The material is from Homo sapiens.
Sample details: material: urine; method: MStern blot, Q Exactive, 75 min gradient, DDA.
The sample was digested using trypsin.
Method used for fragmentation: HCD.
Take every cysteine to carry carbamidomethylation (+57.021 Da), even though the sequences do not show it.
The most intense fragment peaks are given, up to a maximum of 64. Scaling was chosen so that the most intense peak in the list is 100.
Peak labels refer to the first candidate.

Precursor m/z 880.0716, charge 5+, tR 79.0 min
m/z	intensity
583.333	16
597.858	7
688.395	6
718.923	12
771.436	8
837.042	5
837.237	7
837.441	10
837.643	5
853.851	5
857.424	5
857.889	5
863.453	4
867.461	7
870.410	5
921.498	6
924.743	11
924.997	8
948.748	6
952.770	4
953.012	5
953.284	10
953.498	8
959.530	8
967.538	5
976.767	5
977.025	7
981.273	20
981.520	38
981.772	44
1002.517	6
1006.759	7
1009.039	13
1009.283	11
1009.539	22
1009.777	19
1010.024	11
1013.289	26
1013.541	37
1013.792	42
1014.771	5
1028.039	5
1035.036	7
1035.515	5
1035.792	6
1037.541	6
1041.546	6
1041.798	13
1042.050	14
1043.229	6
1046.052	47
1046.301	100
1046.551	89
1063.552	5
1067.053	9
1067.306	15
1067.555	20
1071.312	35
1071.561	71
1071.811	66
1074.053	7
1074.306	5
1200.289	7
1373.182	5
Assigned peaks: y4 (583.33), y9^2+ (597.86), y11^2+ (718.92), y35^5+ (837.04), y35^5+ M+1 (837.24), y6-NH3 (837.44), b22^3+ (863.45), y23^3+ (921.50), y7 (967.54), y25^3+ (1013.54)
ID: ITMQNLNDRLASYLEKVRALEEANADLEVKIRDWHLK with an M+1 precursor
Match probability: 0.55
Precursor neutral mass: 4395.322 Da (M+1 peak)